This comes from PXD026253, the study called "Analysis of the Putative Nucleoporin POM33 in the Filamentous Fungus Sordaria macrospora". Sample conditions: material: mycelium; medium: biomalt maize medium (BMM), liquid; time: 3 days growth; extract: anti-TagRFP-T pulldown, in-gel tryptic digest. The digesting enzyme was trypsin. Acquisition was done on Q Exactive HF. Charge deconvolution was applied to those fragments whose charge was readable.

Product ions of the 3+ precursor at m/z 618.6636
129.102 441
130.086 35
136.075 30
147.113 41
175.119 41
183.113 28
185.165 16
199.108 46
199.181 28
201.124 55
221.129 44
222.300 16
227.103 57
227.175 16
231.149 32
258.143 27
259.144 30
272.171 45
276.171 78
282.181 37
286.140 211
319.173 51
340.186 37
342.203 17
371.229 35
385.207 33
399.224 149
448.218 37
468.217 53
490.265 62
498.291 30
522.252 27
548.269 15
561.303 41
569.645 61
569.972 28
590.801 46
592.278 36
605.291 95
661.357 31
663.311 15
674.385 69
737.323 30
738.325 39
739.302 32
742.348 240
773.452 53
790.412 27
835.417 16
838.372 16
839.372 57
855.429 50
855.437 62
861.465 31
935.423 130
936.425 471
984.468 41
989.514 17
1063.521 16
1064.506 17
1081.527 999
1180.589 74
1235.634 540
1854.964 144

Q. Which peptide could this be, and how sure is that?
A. FKGDIIVPELHDASGQK
Certainty: near certain, 99%

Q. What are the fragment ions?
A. 129.102 is y1-H2O, 130.086 is y1-NH3, 147.113 is y1, 258.143 is y2-NH3, 259.144 is b2-NH3, 276.171 is b2, 286.140 is int(GDI), 340.186 is int(PEL), 342.203 is int(DII), 399.224 is int(GDII), 448.218 is b4, 490.265 is y5, 561.303 is b5, 590.801 is y11++, 605.291 is y6, 663.311 is int(PELHDA), 674.385 is b6, 742.348 is y7, 773.452 is b7, 790.412 is b15++, 855.429 is y8, 984.468 is y9, 1063.521 is y10-H2O, 1064.506 is y10-NH3, 1081.527 is y10, 1180.589 is y11

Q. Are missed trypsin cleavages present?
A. 1 altogether: after K2.